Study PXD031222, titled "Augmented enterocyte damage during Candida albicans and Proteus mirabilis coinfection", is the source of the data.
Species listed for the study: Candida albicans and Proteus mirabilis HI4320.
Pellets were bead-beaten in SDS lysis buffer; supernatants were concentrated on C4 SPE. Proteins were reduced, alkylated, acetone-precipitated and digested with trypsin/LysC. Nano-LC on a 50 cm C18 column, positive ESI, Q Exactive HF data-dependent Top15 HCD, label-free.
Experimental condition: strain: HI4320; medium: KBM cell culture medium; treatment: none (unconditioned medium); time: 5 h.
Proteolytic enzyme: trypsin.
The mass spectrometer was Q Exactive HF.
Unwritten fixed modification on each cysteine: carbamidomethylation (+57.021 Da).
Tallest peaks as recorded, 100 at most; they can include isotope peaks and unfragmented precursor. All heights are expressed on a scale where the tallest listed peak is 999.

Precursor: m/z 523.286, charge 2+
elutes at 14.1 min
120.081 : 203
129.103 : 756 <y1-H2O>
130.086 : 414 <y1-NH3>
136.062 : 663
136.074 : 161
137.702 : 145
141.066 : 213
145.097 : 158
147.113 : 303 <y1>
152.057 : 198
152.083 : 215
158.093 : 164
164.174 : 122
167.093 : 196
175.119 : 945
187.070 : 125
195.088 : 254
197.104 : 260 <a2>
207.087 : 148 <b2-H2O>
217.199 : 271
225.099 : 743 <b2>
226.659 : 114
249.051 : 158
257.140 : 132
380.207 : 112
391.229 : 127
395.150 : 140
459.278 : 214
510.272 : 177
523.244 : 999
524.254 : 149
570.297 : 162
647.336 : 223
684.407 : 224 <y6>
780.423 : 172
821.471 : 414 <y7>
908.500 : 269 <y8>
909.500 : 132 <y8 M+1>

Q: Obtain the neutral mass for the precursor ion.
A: 1044.557 Da, from (m/z − 1.00728) × 2.

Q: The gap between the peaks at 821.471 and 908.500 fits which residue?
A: They sit 87.029 apart, and that matches serine (S) (residue mass 87.032).

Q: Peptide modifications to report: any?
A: None to report.

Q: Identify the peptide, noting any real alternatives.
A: HSHGRPNIK
Est. probability: 0.99